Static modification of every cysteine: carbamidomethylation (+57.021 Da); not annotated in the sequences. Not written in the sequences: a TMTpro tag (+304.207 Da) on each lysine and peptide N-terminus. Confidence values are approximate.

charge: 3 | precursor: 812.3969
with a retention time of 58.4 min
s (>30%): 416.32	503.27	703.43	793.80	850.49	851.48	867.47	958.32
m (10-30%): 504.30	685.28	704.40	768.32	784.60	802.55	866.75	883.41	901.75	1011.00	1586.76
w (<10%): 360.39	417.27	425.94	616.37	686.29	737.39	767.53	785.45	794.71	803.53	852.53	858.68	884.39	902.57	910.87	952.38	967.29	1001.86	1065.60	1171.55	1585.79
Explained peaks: [(416.32, "y4"), (503.27, "y5 +S"), (616.37, "y6 +L"), (703.43, "y7 +S"), (802.55, "y8 +V"), (1585.79, "y15"), (793.80, "y15^2"), (737.39, "b4"), (850.49, "b5 +I"), (425.94, "b5^2"), (768.32, "b11^2"), (866.75, "b13^2 +VV"), (967.29, "b15^2 +SL"), (958.32, "b15-H2O^2"), (784.60, "y15-H2O^2 or y8-H2O"), (901.75, "b14-H2O^2 or y9"), (417.27, "y4+i"), (704.40, "y7+i"), (803.53, "y8+i"), (851.48, "b5+i")]
Assignment: CGNTIPDDDNQVVSLSPGSR
Estimated confidence: 90%
Could also be: none found
Mods: only the fixed ones; Mass error: -1.2 ppm; Explained intensity: 72%; Bond coverage: 8 of 19; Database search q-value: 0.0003; Protein: Laminin subunit beta-1 (LAMB1, P07942); Position in protein: 643-662; Measured neutral mass: 2434.169 Da

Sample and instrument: Species: Homo sapiens. Proteome integral solubility alteration (PISA) thermal stability assays were used to find proteins whose thermostability changes with calcium, across human cell lysate, yeast lysate and mouse mitochondria. In these runs, HEK293T lysates treated with EGTA, calcium, magnesium or calcium plus magnesium were heated over a 42-62 °C gradient, and the soluble fractions were TMTpro-multiplexed and fractionated. HEK293T lysate mixed with EGTA, CaCl2, MgCl2 or both, heated 42-62 °C, soluble fraction collected; reduced, alkylated, SP3 cleanup, LysC/trypsin digestion, TMTpro labelling, fractionation; Orbitrap Eclipse LC-MS/MS. The sample: strain: HEK293T; material: cell lysate, soluble fraction after heating; treatment: thermal gradient 42-62 °C (PISA); fraction: 3. Digestion enzyme: trypsin. Fragmentation: CID; instrument: Orbitrap Eclipse. MS2 resolution: low (0.5 m/z tolerance).